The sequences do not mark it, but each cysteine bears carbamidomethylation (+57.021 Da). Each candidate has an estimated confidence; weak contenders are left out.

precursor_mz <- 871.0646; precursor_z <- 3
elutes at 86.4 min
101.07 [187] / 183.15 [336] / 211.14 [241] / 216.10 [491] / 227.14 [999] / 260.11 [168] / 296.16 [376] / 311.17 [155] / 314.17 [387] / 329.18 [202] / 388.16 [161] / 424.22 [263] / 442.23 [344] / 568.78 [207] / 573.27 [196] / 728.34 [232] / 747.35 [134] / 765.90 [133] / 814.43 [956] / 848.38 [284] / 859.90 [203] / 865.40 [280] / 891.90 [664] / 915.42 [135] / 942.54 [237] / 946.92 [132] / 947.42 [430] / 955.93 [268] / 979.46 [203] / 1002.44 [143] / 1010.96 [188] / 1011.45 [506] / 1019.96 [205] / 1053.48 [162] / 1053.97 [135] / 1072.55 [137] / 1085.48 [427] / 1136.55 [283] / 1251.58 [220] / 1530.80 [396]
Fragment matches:
728.34 → y6
865.40 → y7
1136.55 → y10
568.78 → y10²⁺
1251.58 → y11
747.35 → y13²⁺
848.38 → y15²⁺
891.90 → y16²⁺
955.93 → y17²⁺
1019.96 → y18²⁺
1085.48 → y19²⁺
227.14 → b2
314.17 → b3
442.23 → b4
573.27 → b5
1072.55 → y10-CH4SO
859.90 → y16-CH4SO²⁺
946.92 → y17-H2O²⁺
947.42 → y17-NH3²⁺
1010.96 → y18-H2O²⁺
1011.45 → y18-NH3²⁺
1053.48 → y19-CH4SO²⁺
296.16 → b3-H2O
424.22 → b4-H2O
216.10 → int SQ
260.11 → int QM
311.17 → int LSQ-H2O
329.18 → int LSQ
388.16 → int QMQ
101.07 → Imm-Q
Peptide: [+42.0106]-ALSQMQQSSDEIDGTLHSM[+15.9949]FATR
P(correct): 99%
Elemental formula: C107H171N31O41S2
Theoretical neutral mass: 2610.1690 Da
Mass error: +1.1 ppm
Share of listed intensity explained: 75%
Cleavages seen: 12 of 22
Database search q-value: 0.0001
Protein: Glutamate decarboxylase (Mp_3g23860, A0AAF6B451)

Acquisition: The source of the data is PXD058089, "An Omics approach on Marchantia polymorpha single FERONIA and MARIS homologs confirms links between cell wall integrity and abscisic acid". Organism: Marchantia polymorpha. Conditions of this sample: run type: fraction series; material: thallus with rhizoids; pooled conditions: Tak-1, Tak-2, Mpfer-1, Mpmri-1; extract: strong cation exchange fractionation; fraction: SCX fraction 5. Digestion protease: trypsin. Precursors were fragmented using HCD; instrument: Q Exactive Plus.